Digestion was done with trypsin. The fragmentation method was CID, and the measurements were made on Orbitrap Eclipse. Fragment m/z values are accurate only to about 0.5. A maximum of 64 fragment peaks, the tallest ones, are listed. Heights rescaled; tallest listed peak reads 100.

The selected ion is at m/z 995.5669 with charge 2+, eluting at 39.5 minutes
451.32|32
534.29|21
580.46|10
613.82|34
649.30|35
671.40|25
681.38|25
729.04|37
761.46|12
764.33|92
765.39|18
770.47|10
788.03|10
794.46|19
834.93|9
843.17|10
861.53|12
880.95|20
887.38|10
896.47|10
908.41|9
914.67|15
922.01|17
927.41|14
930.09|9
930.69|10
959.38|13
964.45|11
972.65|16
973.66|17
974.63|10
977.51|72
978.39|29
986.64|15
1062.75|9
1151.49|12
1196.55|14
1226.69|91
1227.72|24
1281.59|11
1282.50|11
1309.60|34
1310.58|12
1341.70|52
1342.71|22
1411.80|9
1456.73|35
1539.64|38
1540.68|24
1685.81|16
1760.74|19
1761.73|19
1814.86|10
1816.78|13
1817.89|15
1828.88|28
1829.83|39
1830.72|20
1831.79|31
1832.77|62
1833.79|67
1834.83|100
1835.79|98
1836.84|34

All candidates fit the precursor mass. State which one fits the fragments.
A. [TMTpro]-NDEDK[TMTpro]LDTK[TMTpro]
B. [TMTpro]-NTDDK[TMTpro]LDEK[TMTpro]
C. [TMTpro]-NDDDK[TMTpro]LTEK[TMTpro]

[TMTpro]-NDDDK[TMTpro]LTEK[TMTpro], listed as C.

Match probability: 0.99
Annotated peaks: y1 at 451.32; b2 at 534.29; y2 at 580.46; y5++ at 613.82; b3 at 649.30; y6++ at 671.40; y3 at 681.38; y7++ at 729.04; b4 at 764.33; b4 isotope at 765.39; b8++ at 770.47; y4 at 794.46; precursor-H2O++ at 986.64; b5 at 1196.55; y5 at 1226.69; y5 isotope at 1227.72; a6 at 1281.59; b6 at 1309.60; b6 isotope at 1310.58; y6 at 1341.70; y6 isotope at 1342.71; y7 at 1456.73; b8 at 1539.64; b8 isotope at 1540.68